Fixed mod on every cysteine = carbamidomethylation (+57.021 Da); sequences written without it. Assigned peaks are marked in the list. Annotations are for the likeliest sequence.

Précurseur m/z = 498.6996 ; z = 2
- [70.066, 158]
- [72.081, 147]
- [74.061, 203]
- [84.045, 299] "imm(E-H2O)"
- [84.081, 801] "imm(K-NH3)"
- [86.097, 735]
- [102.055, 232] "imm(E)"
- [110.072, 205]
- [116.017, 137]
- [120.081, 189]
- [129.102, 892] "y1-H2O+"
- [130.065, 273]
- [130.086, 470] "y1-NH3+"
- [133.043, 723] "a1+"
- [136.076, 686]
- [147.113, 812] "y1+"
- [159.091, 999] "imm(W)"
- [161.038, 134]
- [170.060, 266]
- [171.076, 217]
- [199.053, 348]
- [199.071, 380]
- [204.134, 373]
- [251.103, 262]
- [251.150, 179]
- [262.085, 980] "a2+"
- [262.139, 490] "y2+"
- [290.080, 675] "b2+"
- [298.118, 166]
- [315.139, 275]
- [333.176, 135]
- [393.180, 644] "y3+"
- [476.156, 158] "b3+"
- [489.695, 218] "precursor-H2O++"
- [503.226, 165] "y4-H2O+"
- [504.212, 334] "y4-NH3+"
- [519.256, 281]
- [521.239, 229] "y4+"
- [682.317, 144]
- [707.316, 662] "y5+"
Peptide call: CEWQMDK
Confidence in the match: 99%
Close rivals: nothing close
Modified residues: only the fixed ones
Error: +0.6 ppm
Protein match: Integrator complex subunit 10 (INTS10, Q9NVR2)
Protein's organism: Homo sapiens
Order not shown by the fragments: C1-E2

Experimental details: Sampled organism(s): Homo sapiens. Sample details: strain: LoVo. The protease used was trypsin. Fragmentation: HCD.